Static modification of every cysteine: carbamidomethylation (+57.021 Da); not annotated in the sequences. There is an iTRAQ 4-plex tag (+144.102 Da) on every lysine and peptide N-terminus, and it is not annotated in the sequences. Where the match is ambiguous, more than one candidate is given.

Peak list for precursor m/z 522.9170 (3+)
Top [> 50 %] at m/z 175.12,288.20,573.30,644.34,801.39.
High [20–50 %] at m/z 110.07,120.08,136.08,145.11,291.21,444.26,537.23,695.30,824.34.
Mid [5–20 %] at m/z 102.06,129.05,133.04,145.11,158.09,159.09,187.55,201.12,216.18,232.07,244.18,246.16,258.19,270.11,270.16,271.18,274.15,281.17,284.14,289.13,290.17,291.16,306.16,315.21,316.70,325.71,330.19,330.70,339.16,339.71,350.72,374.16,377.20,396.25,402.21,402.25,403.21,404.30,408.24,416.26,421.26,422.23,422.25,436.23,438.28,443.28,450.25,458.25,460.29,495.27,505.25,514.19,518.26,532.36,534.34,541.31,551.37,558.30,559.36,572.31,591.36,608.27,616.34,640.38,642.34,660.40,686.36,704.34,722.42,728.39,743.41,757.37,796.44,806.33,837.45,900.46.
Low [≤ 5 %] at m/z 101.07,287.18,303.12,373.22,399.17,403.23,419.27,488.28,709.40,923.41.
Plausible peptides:
1) GLEEAVESACAMR, 0.99
Error: -0.5 ppm
Intensity explained: 35%
Bond coverage: 11 of 12
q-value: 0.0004
Source protein: Isoleucine--tRNA ligase, mitochondrial (Iars2, Q8BIJ6)
Protein positions: 874-886
Organism: Mus musculus
Measured neutral mass: 1565.729 Da
Cleavage: one end was not made by the enzyme
Marked peaks: 102.06 [imm(E)], 133.04 [imm(C(cam))], 145.11 [cleaved tag], 158.09 [y1-NH3], 175.12 [y1], 289.13 [y2-NH3], 306.16 [y2], 315.21 [b2], 377.20 [y3], 416.26 [a3], 444.26 [b3], 537.23 [y4], 573.30 [b4], 608.27 [y5], 616.34 [a5], 644.34 [b5], 695.30 [y6], 743.41 [b6], 806.33 [y7-H2O], 824.34 [y7], 923.41 [y8]

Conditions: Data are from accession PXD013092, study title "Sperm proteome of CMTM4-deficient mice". Sample source (organism): Mus musculus. Sample details: material: sperm; itraq mix: Cmtm4 knockout and wild type. Digestion of the proteins employed trypsin. Spectrometer: Q Exactive.